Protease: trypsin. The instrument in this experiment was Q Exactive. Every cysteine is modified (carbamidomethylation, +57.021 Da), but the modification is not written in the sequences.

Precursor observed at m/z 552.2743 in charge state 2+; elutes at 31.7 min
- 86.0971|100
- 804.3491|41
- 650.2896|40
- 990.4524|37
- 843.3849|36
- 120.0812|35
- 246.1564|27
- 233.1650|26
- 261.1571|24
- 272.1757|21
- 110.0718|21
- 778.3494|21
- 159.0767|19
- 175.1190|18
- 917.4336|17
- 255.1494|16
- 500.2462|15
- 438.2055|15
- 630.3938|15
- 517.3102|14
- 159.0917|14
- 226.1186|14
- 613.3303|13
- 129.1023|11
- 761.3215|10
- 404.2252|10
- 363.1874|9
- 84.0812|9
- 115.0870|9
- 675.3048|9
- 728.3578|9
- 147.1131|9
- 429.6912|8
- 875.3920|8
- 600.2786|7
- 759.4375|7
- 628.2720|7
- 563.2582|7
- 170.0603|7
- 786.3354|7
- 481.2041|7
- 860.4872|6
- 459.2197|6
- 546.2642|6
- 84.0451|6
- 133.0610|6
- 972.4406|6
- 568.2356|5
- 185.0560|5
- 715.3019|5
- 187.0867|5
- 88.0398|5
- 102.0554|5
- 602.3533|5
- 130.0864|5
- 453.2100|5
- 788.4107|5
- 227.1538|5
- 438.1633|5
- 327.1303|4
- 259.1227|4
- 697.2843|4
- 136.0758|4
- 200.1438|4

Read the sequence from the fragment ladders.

Neutral mass 1102.534 Da (precursor m/z 552.2743, 2+).

y ladder as read from the C-terminus, with water plus a proton (19.018) as the base:
y1 147.1131: +128.0953 = K
y3 363.1874: +216.0743 = a gap that fits D + T, or E + S (order open)
y4 500.2462: +137.0588 = H
y5 613.3303: +113.0841 = L/I
y6 728.3578: +115.0275 = D
y7 843.3849: +115.0271 = D
y8 990.4524: +147.0675 = F
Spacing between the final y ion and MH+: 113.09 = L/I

So far the sequence reads LFDDLH<gap 216.0743>K, with masses in place of the unread parts. L stands for leucine or isoleucine, which have the same mass.

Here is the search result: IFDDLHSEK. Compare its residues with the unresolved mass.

Gap 216.0743 -> SE (216.075)
Its calculated mass is 1102.529 Da, and the precursor gives 1102.534.

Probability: 0.99
Peak assignments: 84.0451 [imm(E-H2O)] | 84.0812 [imm(K-NH3)] | 86.0971 [imm(L/I)] | 88.0398 [imm(D)] | 102.0554 [imm(E)] | 110.0718 [imm(H)] | 120.0812 [imm(F)] | 129.1023 [y1-H2O] | 130.0864 [y1-NH3] | 147.1131 [y1] | 233.1650 [a2] | 261.1571 [b2] | 363.1874 [y3] | 453.2100 [DLHS internal] | 481.2041 [DDLH internal] | 500.2462 [y4] | 613.3303 [y5] | 728.3578 [y6] | 843.3849 [y7] | 972.4406 [y8-H2O] | 990.4524 [y8]
Another precursor seems to contribute: WIEENADAR (2+, m/z 552.26): 175.1190 [y1] | 246.1564 [y2] | 546.2642 [y5] | 675.3048 [y6] | 804.3491 [y7] | 917.4336 [y8]